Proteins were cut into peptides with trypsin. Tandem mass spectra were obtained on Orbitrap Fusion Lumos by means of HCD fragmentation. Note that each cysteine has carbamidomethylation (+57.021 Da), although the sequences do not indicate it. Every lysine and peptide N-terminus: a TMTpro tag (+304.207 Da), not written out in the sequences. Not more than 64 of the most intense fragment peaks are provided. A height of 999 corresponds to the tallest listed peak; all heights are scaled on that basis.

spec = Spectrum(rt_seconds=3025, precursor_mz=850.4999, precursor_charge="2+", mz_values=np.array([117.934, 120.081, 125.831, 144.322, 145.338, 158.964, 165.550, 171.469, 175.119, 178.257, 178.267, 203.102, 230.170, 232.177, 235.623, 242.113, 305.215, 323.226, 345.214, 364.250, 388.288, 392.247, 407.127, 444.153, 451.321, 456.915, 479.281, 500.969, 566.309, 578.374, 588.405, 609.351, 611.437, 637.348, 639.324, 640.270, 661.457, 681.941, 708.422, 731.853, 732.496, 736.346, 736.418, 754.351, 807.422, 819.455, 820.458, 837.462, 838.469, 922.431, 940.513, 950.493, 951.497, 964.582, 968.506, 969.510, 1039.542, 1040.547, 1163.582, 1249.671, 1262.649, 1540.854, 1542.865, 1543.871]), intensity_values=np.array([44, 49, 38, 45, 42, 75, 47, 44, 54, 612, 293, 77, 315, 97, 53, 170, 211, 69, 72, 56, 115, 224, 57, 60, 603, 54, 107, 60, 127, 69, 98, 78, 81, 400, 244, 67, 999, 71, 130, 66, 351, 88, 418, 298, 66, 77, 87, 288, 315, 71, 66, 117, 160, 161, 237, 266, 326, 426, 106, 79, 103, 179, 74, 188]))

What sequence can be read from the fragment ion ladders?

In neutral form, the 2+ precursor at m/z 850.4999 has a mass of 1698.985 Da.

y fragments, read from the C-terminus, starting with one water and one proton (19.018):
y1 451.321: +432.303 = K(+304.21)
y3 661.457: +210.136 = a gap that may be L/I + P (this step gives no order)
y4 732.496: +71.039 = A
y6 964.582: +232.086 = a gap that may be M + T (this step gives no order)
Final y -> MH+: 735.41 = an open gap

Reading from the N-terminal end, the b series starts at a proton (1.007):
b1 392.247: +391.240 = S with the terminal +304.21
b2 479.281: +87.034 = S
b3 566.309: +87.028 = S
b4 637.348: +71.039 = A
b5 736.418: +99.070 = V
b6 837.462: +101.044 = T
b7 968.506: +131.044 = M
b8 1039.542: +71.036 = A
b10 1249.671: +210.129 = a gap that may be L/I + P (this step gives no order)
MH+ minus water minus the last b ion: 432.31 = K(+304.21)

These singly charged ions give only part of the sequence: SSSAVTMA<gap 210.129>K.

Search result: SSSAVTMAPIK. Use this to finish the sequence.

PI accounts for the 210.129 gap (calc. 210.137).
The peptide's calculated mass is 1698.984 Da.

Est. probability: 99%
Assignments:
mz,ion
451.321,y(1)
661.457,y(3)
732.496,y(4)
964.582,y(6)
392.247,b(1)
479.281,b(2)
566.309,b(3)
637.348,b(4)
736.418,b(5)
837.462,b(6)
968.506,b(7)
1039.542,b(8)
1249.671,b(10)
819.455,b(6)-H2O
950.493,b(7)-H2O
364.250,a(1)
609.351,a(4)
708.422,a(5)
940.513,a(7)
305.215,whole tag
969.510,b(7) 13C
1040.547,b(8) 13C